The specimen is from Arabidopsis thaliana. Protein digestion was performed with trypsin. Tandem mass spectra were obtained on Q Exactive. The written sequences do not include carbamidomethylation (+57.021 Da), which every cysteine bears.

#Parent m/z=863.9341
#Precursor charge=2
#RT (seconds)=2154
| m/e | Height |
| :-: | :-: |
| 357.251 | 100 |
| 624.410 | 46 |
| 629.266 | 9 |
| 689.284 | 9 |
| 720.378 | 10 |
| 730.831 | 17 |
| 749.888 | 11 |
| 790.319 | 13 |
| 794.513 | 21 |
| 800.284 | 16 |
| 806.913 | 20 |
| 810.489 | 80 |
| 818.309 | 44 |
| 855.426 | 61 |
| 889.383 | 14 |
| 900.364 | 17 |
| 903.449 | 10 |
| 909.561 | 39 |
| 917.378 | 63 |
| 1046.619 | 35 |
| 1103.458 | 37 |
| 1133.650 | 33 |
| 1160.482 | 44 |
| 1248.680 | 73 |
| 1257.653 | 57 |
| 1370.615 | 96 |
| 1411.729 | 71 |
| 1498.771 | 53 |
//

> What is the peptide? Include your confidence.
{"NNSYDSHVWGPLPLK": "99%"}

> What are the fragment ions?
357.251 y3 | 624.410 y6 | 629.266 b11^2 | 749.888 y13^2 | 790.319 a7 | 806.913 y14^2 | 810.489 y7 | 818.309 b7 | 855.426 precursor-NH3^2 | 889.383 a8 | 909.561 y8 | 917.378 b8 | 1046.619 y9 | 1103.458 b9 | 1133.650 y10 | 1160.482 b10 | 1248.680 y11 | 1370.615 b12 | 1411.729 y12 | 1498.771 y13